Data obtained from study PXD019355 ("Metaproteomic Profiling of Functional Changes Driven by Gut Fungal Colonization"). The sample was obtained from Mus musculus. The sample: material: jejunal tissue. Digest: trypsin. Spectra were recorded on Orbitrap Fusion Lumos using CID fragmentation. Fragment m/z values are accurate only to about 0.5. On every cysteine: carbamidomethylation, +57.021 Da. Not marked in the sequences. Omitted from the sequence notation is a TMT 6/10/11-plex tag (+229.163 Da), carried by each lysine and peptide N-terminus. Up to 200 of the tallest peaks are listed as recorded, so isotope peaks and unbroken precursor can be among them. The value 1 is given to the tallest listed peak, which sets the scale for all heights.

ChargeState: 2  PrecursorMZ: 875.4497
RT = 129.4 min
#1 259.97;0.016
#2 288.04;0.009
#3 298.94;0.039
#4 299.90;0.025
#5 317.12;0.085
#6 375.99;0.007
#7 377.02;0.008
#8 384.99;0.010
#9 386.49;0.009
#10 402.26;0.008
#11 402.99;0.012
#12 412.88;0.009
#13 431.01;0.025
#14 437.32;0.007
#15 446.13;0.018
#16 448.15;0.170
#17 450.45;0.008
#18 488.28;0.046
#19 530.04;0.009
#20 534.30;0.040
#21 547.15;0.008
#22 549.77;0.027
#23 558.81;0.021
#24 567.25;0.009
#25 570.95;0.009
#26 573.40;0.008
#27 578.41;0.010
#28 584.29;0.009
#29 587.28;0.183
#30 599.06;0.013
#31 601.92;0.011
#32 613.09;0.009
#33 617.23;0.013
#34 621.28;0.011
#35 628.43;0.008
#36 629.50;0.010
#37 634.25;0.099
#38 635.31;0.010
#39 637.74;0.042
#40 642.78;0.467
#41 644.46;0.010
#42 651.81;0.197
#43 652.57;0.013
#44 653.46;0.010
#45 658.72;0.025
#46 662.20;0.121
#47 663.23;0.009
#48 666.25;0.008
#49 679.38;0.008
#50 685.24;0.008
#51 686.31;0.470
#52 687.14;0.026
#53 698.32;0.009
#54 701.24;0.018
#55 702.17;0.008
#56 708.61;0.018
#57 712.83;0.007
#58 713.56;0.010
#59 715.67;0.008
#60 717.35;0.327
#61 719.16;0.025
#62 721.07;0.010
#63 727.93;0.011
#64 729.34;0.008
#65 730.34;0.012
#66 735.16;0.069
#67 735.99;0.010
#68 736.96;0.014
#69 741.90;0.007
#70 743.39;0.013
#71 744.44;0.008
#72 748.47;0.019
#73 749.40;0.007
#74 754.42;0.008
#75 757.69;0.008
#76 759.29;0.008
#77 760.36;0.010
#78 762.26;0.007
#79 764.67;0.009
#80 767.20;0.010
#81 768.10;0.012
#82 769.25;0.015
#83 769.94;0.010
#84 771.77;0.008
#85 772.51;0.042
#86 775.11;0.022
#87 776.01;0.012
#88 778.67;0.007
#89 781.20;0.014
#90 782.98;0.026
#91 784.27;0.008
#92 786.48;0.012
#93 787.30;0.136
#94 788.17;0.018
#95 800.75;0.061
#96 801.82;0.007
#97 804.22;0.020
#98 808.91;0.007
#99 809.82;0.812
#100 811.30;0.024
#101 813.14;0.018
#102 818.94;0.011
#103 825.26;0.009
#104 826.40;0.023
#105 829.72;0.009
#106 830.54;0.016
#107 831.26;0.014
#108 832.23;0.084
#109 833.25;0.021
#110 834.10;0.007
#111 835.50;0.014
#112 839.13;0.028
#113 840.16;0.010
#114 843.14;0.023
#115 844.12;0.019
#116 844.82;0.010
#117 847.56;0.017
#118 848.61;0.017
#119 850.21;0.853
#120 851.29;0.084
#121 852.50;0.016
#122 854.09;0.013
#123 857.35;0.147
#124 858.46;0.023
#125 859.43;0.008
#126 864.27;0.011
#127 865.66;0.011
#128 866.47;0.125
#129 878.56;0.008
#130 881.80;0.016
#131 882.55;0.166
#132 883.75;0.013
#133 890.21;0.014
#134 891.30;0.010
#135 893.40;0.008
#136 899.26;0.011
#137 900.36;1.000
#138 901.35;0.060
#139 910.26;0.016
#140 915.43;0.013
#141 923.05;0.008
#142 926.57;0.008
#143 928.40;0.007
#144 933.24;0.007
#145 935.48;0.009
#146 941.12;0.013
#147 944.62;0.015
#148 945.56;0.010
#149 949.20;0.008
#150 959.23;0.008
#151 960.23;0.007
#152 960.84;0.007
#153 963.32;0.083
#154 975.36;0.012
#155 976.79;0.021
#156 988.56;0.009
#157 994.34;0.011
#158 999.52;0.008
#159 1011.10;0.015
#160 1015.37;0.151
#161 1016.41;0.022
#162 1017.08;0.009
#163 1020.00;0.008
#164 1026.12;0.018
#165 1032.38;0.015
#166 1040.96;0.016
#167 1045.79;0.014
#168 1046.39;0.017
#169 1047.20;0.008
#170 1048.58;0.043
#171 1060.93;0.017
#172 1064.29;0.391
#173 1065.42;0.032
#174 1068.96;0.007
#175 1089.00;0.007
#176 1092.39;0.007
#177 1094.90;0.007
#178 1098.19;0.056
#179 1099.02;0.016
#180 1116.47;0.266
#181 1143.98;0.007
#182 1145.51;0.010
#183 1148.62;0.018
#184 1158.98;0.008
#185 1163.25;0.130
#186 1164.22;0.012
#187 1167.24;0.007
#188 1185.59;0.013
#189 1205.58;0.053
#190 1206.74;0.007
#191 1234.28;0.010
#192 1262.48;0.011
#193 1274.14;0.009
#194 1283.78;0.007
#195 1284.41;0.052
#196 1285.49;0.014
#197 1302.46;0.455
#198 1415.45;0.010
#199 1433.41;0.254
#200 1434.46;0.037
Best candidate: EEVVTIDTWMQGL
Certainty: near certain
Modifications: only the fixed ones; Elemental formula: C75[13C]4H125N16[15N]O25S; Monoisotopic mass: 1748.8858 Da; Precursor neutral mass: 1748.885 Da; Order taken from the database: E1-E2, Q11-L13
Labelled peaks:
* 900.36 = b6
* 850.21 = y7
* 686.31 = b4
* 1302.46 = b9
* 1064.29 = y9
* 1116.47 = b8
* 1433.41 = b10
* 587.28 = b3
* 448.15 = y4
* 882.55 = b6-H2O
* 1015.37 = b7
* 787.30 = b5
* 1163.25 = y10
* 866.47 = precursor-H2O^2
* 634.25 = y5
* 317.12 = y3
* 851.29 = y7 13C
* 832.23 = y7-H2O
* 963.32 = y8
* 735.16 = y6
* 901.35 = b6 13C
* 1284.41 = b9-H2O
* 488.28 = b2
* 298.94 = y3-H2O
* 1434.46 = b10 13C
* 1065.42 = y9 13C
* 687.14 = b4 13C
* 431.01 = y4-NH3
* 1016.41 = b7 13C
* 788.17 = b5 13C
* 1285.49 = b9-H2O 13C
* 883.75 = b6-H2O 13C
* 1164.22 = y10 13C
* 635.31 = y5 13C
* 735.99 = y6 13C